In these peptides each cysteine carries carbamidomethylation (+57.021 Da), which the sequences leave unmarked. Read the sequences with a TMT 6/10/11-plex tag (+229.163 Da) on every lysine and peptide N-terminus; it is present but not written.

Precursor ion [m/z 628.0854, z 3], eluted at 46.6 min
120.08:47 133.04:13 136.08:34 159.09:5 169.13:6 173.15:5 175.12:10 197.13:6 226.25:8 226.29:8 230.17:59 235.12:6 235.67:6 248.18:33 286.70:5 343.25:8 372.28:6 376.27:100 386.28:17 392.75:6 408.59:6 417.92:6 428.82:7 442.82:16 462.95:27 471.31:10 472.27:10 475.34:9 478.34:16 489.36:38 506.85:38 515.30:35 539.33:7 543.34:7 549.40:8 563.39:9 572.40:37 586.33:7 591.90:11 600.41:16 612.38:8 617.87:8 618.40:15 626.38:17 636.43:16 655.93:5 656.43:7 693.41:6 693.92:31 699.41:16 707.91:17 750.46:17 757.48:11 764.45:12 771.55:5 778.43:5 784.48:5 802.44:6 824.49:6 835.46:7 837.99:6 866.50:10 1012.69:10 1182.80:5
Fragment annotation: y(1) 376.27, tag ion 230.17, b(6)++ 506.85, y(3) 572.40, b(3)++ 386.28, b(5)++ 478.34, b(4)++ 442.82, y(5) 757.48, b(8)++ 591.90, b(6) 1012.69, y(2) 475.34, b(7)++ 563.39, b(9)++ 655.93, b(8) 1182.80, b(3) 771.55, y(3)++ 286.70
Putative IDs:
  KLALAGIGQPVK, probability 0.99
Modifications: only the fixed ones | Chemical formula: C79[13C]12H159N18[15N]3O20 | Calculated monoisotopic mass: 1881.2384 Da | Bond coverage: 9 of 11 | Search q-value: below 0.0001 | Species: Homo sapiens | Observed mass: 1881.234 Da | Order not fixed by the main ion series: K1-A3

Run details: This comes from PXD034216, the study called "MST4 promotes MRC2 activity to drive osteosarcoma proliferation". The sample derives from Homo sapiens. The sample: strain: SaOS-2; material: osteosarcoma cells; tmt mix: MST4 overexpression and empty vector control, three replicates each. Proteins were subjected to digestion with trypsin. MS/MS on Orbitrap Fusion, fragmentation by HCD.